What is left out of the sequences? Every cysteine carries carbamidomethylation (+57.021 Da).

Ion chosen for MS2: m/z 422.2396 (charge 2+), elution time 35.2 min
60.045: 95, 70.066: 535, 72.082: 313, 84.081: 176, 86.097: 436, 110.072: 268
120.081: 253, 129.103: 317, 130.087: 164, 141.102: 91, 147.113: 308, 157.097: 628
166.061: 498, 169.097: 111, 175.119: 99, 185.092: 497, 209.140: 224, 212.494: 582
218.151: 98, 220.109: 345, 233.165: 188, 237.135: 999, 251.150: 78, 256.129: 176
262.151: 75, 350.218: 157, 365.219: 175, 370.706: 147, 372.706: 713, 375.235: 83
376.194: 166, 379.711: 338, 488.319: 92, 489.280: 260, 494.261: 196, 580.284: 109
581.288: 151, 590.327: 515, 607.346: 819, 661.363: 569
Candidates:
* VHIEFAK (0.99)
Formula: C40H62N10O10 | Monoisotopic mass: 842.4650 Da | Explained intensity: 47% | Bond coverage: 6 of 6 | Species: Cryptococcus neoformans | Observed mass: 842.465 Da
Fragment assignments: {"72.082": "immonium V", "84.081": "immonium K-NH3", "86.097": "immonium L/I", "110.072": "immonium H", "120.081": "immonium F", "129.103": "y(1)-H2O", "130.087": "y(1)-NH3", "147.113": "y(1)", "209.140": "a(2)", "218.151": "y(2)", "237.135": "b(2)", "251.150": "internal HI", "350.218": "b(3)", "365.219": "y(3)", "372.706": "y(6)²⁺", "494.261": "y(4)", "607.346": "y(5)"}

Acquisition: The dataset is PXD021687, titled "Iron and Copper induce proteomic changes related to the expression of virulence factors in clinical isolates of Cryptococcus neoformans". The biological material was derived from Cryptococcus neoformans VNI. The sample: strain: clinical isolate 2807 (VNI); material: cytoplasmic protein extract of yeast cells; medium: minimal medium. Digestion enzyme: trypsin. Instrument | Q Exactive HF.